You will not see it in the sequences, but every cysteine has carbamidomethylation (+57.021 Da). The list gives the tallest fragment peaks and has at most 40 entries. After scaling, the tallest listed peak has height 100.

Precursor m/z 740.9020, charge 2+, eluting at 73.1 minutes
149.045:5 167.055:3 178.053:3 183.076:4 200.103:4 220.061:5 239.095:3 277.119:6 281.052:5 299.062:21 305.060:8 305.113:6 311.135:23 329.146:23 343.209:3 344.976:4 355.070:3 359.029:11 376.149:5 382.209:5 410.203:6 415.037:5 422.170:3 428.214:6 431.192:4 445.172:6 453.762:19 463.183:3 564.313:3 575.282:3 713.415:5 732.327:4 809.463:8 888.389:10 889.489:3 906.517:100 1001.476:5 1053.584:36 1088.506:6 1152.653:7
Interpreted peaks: 343.209 -> y3, 809.463 -> y8, 906.517 -> y9, 453.762 -> y9++, 1053.584 -> y10, 1152.653 -> y11, 329.146 -> b3, 428.214 -> b4, 575.282 -> b5, 889.489 -> y9-NH3, 183.076 -> b2-H2O, 311.135 -> b3-H2O, 410.203 -> b4-H2O, 200.103 -> internal-AQ, 564.313 -> internal-PPANAL
Interpretation: EAQVFPPANALPAR (confidence 90%)
Elemental formula: C67H105N19O19 | Precursor mass error: +4.1 ppm | Share of listed intensity explained: 63% | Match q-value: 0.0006 | Protein: Phosphoinositide-3-kinase-interacting protein 1 (Pik3ip1, Q7TMJ8) | Location: 128-141 | Organism: Mus musculus | Order taken from the database: E1-Q3, P7-L11, P12-R14

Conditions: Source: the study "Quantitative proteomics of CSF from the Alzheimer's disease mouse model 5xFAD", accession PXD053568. The sample derives from Mus musculus. The study tests how amyloid pathology in the 5xFAD Alzheimer's disease mouse model changes the cerebrospinal fluid proteome, using an improved CSF collection method. CSF from 7-month-old 5xFAD mice and wild-type littermates (n = 5 each) was analysed by label-free LC-MS/MS with both data-dependent and data-independent acquisition. 5 µL CSF digested with LysC/trypsin in ammonium bicarbonate with deoxycholate, reduced and alkylated, STAGE-tip C18 desalting; EASY-nLC 1000, 120 min gradient, Q Exactive HF, DDA and DIA; label-free quantification. The sample: material: cerebrospinal fluid. enzyme=trypsin. Instrument: Q Exactive HF (fragmentation by HCD).